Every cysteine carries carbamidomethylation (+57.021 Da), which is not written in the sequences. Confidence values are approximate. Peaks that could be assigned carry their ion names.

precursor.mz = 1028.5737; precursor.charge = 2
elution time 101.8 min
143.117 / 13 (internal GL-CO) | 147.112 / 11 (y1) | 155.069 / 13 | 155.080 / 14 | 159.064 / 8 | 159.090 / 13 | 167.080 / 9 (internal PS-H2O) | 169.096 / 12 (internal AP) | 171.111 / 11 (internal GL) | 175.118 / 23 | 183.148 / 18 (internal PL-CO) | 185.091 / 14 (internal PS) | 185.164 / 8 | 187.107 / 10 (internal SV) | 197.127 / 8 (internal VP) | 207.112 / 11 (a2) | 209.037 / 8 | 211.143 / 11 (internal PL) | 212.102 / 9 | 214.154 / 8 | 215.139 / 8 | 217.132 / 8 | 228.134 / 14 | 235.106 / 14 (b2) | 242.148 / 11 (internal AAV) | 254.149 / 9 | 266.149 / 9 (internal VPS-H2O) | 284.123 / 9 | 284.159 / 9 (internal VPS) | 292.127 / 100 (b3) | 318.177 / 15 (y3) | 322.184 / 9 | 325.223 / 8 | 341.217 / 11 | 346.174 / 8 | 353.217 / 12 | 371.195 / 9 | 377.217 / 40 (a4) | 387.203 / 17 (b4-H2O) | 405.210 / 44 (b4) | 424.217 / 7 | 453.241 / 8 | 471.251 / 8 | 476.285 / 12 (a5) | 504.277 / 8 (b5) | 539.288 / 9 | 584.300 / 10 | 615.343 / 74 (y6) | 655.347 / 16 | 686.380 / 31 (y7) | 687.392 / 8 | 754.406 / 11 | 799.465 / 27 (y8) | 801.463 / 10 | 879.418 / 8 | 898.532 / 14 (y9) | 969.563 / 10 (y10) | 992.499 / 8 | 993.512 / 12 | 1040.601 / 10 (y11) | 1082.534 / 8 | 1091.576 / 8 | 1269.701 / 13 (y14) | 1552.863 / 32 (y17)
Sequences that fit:
#1 SFGLVPSVSAAAAVLAPLSGNK (95%)
Modified residues: none
Molecular formula: C93H154N24O28
Intensity explained: 65%
Protein's organism: Nitrospira moscoviensis
Order not fixed by the main ion series: S1-F2, P6-V8, S9-A11, P17-S19, G20-N21

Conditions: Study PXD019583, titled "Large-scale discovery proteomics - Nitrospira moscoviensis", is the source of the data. Organism of origin: Nitrospira moscoviensis. Sample details: run type: fraction series; strain: M-1; genome: NZ_CP011801.1; material: cells; medium: NOB mineral salts medium with nitrite; setting: membrane bioreactor, steady state; extract: soluble protein fraction, high pH reversed-phase fractionated; fraction: high pH fraction 8. The protease here was trypsin. MS/MS acquired on Q Exactive.